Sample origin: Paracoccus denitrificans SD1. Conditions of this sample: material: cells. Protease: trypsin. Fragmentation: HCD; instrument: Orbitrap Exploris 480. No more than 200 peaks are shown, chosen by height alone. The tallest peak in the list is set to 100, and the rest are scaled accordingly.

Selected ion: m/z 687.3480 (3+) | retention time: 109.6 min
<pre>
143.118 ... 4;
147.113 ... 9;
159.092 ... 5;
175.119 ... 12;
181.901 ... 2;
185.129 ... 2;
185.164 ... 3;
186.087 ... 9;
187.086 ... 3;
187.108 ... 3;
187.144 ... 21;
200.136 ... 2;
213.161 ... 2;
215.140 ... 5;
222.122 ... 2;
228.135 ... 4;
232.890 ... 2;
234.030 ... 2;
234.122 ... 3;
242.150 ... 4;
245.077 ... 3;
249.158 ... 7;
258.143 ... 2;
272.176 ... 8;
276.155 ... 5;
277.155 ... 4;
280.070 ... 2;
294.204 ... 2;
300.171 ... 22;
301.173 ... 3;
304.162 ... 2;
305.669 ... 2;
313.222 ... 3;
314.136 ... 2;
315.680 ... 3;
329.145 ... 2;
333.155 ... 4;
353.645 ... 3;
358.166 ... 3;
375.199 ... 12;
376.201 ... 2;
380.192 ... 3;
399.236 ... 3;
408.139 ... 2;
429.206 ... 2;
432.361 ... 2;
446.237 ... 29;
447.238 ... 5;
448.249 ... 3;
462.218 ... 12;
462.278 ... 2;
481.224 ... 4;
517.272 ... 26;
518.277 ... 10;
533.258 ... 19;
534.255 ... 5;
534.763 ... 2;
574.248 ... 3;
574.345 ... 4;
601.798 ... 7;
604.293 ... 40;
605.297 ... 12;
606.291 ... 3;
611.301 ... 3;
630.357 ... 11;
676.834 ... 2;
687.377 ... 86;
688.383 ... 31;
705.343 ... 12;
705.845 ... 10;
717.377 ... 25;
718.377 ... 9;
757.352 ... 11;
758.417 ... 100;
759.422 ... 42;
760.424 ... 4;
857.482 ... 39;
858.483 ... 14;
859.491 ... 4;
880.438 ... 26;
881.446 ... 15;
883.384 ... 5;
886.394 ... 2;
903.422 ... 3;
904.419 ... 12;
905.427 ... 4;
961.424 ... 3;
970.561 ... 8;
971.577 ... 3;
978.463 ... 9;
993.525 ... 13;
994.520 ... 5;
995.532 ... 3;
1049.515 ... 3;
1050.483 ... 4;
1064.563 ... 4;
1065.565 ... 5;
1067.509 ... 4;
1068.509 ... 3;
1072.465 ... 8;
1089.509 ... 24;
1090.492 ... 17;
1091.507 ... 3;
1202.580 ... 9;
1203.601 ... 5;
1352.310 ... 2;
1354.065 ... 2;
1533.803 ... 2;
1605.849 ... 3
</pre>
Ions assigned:
- 147.113: y1
- 276.155: y2
- 462.218: y4
- 533.258: y5
- 604.293: y6
- 717.377: y7
- 880.438: y8
- 993.525: y9
- 1064.563: y10
- 215.140: b2
- 883.384: b7
- 1067.509: b9
- 258.143: y2-18
- 978.463: b8-18
- 1050.483: b9-17
- 187.144: a2
- 329.145: int(AAGE)
- 408.139: int(YDE)
- 605.297: y6 iso1
- 718.377: y7 iso1
- 881.446: y8 iso1
- 994.520: y9 iso1
- 995.532: y9 iso2
- 1065.565: y10 iso1
- 1068.509: b9 iso1
Candidate sequences:
1. TLNFYDELALYIAAGEEK (almost certain)
Mods: none
Organism: Paracoccus denitrificans
Precursor neutral mass: 2059.022 Da
Probably mixed in: IWVNDEFGQLVAGLAAAER (3+), giving y1 175.119, b2 300.171, y2 304.162, y3 375.199, b3 399.236, y4 446.237, y5 517.272, y6 630.357, y7 687.377, b6 757.352, y8 758.417, y9 857.482, b7 904.419, y10 970.561, b10 1202.580